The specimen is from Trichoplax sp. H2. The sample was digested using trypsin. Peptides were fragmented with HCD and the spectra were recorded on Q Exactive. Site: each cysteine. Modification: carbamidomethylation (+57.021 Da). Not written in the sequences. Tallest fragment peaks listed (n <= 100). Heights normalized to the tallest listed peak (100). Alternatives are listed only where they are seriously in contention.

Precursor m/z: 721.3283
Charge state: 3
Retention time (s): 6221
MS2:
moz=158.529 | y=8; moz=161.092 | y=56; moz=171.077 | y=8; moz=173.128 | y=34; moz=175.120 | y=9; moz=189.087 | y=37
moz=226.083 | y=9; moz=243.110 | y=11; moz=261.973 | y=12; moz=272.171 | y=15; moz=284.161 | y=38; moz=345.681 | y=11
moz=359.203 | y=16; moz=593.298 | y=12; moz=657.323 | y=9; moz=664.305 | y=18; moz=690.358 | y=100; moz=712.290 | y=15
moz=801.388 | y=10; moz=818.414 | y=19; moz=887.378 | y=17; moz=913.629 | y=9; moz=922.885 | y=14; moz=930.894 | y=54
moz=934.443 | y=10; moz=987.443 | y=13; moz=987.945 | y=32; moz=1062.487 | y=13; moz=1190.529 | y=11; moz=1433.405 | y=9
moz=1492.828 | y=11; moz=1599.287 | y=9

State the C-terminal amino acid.
R = arginine.

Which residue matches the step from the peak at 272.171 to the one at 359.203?
That is a gap of 87.032, so it matches serine (S) (residue mass 87.032).

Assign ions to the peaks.
175.120 is y1 +R, 272.171 is y2 +P, 359.203 is y3 +S, 593.298 is y5 +SF, 690.358 is y6 +P, 345.681 is y6 2+, 818.414 is y7 +Q, 1062.487 is y9 +ED, 1190.529 is y10 +Q, 664.305 is y11 2+ +H, 887.378 is y15 2+, 930.894 is y16 2+ +S, 987.443 is y17 2+ +L, 189.087 is b2 +TS, 801.388 is y7-NH3, 171.077 is b2-H2O, 284.161 is b3-H2O, 161.092 is a2

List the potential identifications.
TSLSSTEEHQEDQPSFSPR 99%

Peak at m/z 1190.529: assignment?
The signal at m/z 1190.529 corresponds to y10, namely the last 10 residues (QEDQPSFSPR), charge 1+.

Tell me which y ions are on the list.
y1, y2, y3, y5, y6, y7, y9, y10, y11, y15, y16 and y17.

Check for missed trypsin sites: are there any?
There are none.

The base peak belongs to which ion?
The peak at m/z 690.358 is y6: the last 6 residues (PSFSPR), charge 1+.